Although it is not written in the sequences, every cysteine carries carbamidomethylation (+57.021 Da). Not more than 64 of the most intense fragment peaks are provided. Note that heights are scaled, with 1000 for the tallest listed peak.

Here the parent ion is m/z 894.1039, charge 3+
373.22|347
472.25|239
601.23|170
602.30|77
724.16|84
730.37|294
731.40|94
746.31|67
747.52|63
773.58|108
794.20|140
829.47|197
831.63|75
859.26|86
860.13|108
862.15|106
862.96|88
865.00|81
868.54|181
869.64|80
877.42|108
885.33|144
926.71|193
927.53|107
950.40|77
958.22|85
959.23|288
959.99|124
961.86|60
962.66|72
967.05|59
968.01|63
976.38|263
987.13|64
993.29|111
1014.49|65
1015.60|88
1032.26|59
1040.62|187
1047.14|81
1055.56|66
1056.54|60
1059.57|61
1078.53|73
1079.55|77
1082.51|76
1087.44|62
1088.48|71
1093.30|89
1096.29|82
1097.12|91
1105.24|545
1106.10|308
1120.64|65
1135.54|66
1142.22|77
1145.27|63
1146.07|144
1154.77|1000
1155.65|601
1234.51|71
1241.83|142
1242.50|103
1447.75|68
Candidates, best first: {"VVYDSSIGKEGPDVFEEVEEVPTR": "99%"}
PTMs: none; Molecular formula: C118H182N28O43; Precursor mass error: -0.6 ppm; Backbone bonds with an ion: 13 of 23; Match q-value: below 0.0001; Order not shown by the fragments: Y3-S6, G8-E10, P12-V14, P22-R24
What each peak is:
373.22|347 <y3>
472.25|239 <y4>
601.23|170 <y5>
602.30|77 <y5 iso1>
724.16|84 <b14^2>
730.37|294 <y6>
731.40|94 <y6 iso1>
746.31|67 <b7-H2O>
747.52|63 <?>
773.58|108 <y13^2>
794.20|140 <?>
829.47|197 <y7>
831.63|75 <?>
859.26|86 <?>
860.13|108 <?>
862.15|106 <b16^2>
862.96|88 <?>
865.00|81 <?>
868.54|181 <?>
869.64|80 <?>
877.42|108 <?>
885.33|144 <?>
926.71|193 <b17^2>
927.53|107 <?>
950.40|77 <?>
958.22|85 <?>
959.23|288 <y17^2>
959.99|124 <?>
961.86|60 <?>
962.66|72 <?>
967.05|59 <b18-H2O^2>
968.01|63 <?>
976.38|263 <b18^2>
987.13|64 <?>
993.29|111 <?>
1014.49|65 <?>
1015.60|88 <y18^2>
1032.26|59 <?>
1040.62|187 <b19^2>
1047.14|81 <?>
1055.56|66 <?>
1056.54|60 <?>
1059.57|61 <?>
1078.53|73 <b10>
1079.55|77 <?>
1082.51|76 <?>
1087.44|62 <y9>
1088.48|71 <?>
1093.30|89 <?>
1096.29|82 <?>
1097.12|91 <?>
1105.24|545 <b20^2>
1106.10|308 <?>
1120.64|65 <?>
1135.54|66 <b11>
1142.22|77 <?>
1145.27|63 <?>
1146.07|144 <?>
1154.77|1000 <b21^2>
1155.65|601 <?>
1234.51|71 <y10>
1241.83|142 <y22^2>
1242.50|103 <?>
1447.75|68 <?>

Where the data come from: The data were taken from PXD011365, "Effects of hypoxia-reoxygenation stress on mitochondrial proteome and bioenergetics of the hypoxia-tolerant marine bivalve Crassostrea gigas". The biological material was derived from Magallana gigas. Conditions of this sample: material: gill mitochondria; extract: phosphoprotein-enriched mitochondrial proteins. The peptides come from proteins digested with trypsin. Fragment m/z values are accurate only to about 0.5.